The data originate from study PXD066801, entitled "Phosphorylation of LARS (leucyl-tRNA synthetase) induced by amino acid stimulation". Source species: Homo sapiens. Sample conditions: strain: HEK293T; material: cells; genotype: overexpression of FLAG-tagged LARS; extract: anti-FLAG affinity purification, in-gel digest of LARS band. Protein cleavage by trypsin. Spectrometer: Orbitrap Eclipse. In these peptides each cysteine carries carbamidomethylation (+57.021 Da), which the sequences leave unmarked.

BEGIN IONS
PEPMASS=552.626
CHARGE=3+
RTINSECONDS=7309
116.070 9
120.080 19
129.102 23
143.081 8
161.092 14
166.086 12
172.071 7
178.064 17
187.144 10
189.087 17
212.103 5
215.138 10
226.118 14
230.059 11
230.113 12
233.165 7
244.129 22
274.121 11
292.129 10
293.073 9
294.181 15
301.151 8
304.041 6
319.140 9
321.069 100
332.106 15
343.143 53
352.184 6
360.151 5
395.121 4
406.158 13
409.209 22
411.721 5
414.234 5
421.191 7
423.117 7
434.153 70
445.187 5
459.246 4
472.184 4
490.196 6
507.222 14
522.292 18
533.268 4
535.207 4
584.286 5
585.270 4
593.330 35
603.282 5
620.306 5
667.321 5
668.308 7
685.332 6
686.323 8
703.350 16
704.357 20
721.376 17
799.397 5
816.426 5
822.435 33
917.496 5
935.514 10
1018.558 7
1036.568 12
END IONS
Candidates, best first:
1) STGNFLTLTQAIDKF - 99%
Elemental formula: C75H118N18O24; Cleavages seen: 11 of 14; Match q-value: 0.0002; Measured neutral mass: 1654.856 Da; Peptide ends: one end was not made by the enzyme
Assignments: 120.080: imm F, 161.092: a2+, 166.086: y1+, 189.087: b2+, 294.181: y2+, 301.151: int. TQA, 319.140: int. GNF, 360.151: b4+, 409.209: y3+, 411.721: y7++, 414.234: int. LTQA, 490.196: b5-NH3+, 507.222: b5+, 522.292: y4+, 593.330: y5+, 603.282: b6-NH3+, 620.306: b6+, 704.357: y6-NH3+, 816.426: b8-H2O+, 822.435: y7+, 935.514: y8+, 1018.558: y9-H2O+, 1036.568: y9+